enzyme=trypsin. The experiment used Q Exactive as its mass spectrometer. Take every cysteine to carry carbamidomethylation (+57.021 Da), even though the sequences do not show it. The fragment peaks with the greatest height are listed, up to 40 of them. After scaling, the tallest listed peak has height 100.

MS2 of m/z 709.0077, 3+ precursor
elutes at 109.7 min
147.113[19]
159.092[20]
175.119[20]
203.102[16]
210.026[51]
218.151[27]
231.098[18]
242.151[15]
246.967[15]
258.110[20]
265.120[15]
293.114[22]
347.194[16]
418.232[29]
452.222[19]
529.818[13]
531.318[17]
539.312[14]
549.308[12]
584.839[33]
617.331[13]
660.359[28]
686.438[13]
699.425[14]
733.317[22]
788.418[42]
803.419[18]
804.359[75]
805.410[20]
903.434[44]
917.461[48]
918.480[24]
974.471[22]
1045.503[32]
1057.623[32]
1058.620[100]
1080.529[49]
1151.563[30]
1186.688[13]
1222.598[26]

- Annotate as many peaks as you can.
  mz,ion
147.113,y1 +K
218.151,y2 +A
347.194,y3 +E
418.232,y4 +A
531.318,y5 +L
660.359,y6 +E
788.418,y7 +Q
917.461,y8 +E
1080.529,y9 +Y
1151.563,y10 +A
1222.598,y11 +A
733.317,b7
804.359,b8 +A
903.434,b9 +V
452.222,b9++
974.471,b10 +A
1045.503,b11 +A
242.151,internal AAV
258.110,internal EQ
265.120,internal YE-CO
293.114,internal YE

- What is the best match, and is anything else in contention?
  MKSEADAAVAAYEQELAEAK
Confidence: near certain

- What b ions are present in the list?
  b7, b8, b9, b10 and b11.

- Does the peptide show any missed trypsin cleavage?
  1 (after K2).

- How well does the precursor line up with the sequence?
  The m/z should be 709.0088 in theory, so the error is -1.5 ppm.

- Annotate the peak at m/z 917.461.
  That peak, m/z 917.461, is y8: the last 8 residues (EQELAEAK), charge 1+.